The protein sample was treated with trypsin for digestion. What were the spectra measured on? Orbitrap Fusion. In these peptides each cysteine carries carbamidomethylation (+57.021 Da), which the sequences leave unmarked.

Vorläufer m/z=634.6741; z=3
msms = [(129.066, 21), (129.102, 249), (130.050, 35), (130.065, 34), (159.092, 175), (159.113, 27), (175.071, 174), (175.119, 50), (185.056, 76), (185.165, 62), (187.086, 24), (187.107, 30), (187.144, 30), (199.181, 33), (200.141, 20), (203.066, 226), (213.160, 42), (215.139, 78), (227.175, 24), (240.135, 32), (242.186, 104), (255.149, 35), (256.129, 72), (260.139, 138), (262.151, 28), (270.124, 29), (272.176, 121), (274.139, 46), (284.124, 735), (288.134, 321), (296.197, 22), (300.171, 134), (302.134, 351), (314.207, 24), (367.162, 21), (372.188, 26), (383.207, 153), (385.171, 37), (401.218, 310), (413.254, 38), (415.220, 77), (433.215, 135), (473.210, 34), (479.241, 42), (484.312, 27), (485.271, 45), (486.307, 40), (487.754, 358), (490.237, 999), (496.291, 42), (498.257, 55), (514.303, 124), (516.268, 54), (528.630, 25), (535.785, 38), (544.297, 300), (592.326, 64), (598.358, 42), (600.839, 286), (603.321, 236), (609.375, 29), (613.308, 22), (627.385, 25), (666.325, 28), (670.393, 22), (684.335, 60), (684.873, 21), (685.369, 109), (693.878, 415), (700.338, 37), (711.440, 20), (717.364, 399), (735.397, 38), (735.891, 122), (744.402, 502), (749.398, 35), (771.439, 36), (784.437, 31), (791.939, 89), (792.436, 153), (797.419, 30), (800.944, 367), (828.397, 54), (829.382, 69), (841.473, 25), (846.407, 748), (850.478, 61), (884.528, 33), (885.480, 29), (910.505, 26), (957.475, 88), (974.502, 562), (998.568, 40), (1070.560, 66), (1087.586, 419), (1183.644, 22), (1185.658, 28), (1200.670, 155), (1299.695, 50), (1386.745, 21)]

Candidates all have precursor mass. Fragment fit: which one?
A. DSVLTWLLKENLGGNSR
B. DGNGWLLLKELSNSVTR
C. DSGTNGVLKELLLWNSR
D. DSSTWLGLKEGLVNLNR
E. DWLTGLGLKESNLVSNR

Answer: A
b and y ions with a match: 25 for A, 1 for B, 5 for C, 5 for D and 5 for E.

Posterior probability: 0.99
Ions assigned:
  159.092 imm(W)
  159.113 internal SV-CO
  175.071 a2
  175.119 y1
  185.056 b2-H2O
  185.165 internal VL-CO
  187.107 internal SV
  187.144 internal LT-CO
  199.181 internal LL-CO
  203.066 b2
  213.160 internal VL
  215.139 internal LT
  227.175 internal LL
  242.186 internal LK
  260.139 internal TW-CO
  262.151 y2
  270.124 internal TW-H2O
  272.176 internal WL-CO
  274.139 a3
  284.124 b3-H2O
  288.134 internal TW
  296.197 internal VLT-H2O
  300.171 internal WL
  302.134 b3
  314.207 internal VLT
  372.188 internal KEN
  383.207 internal LTW-H2O
  401.218 internal LTW
  413.254 internal WLL
  415.220 b4
  433.215 y4
  473.210 y5-NH3
  479.241 y9-NH3²⁺
  484.312 internal LLKE
  485.271 internal LKEN
  487.754 y9²⁺
  490.237 y5
  498.257 b5-H2O
  514.303 internal LTWL
  516.268 b5
  535.785 y10-NH3²⁺
  544.297 y10²⁺
  592.326 y11-NH3²⁺
  600.839 y11²⁺
  603.321 y6
  684.335 b6-H2O
  684.873 y12-H2O²⁺
  685.369 y12-NH3²⁺
  693.878 y12²⁺
  700.338 y7-NH3
  717.364 y7
  735.397 b13²⁺
  735.891 y13-NH3²⁺
  744.402 y13²⁺
  791.939 y14-H2O²⁺
  792.436 y14-NH3²⁺
  797.419 b7-H2O
  800.944 y14²⁺
  828.397 y8-H2O
  829.382 y8-NH3
  841.473 y15-H2O²⁺
  846.407 y8
  850.478 y15²⁺
  885.480 y16-NH3²⁺
  910.505 b8-H2O
  957.475 y9-NH3
  974.502 y9
  1070.560 y10-NH3
  1087.586 y10
  1183.644 y11-NH3
  1185.658 b10
  1200.670 y11
  1299.695 b11
  1386.745 y12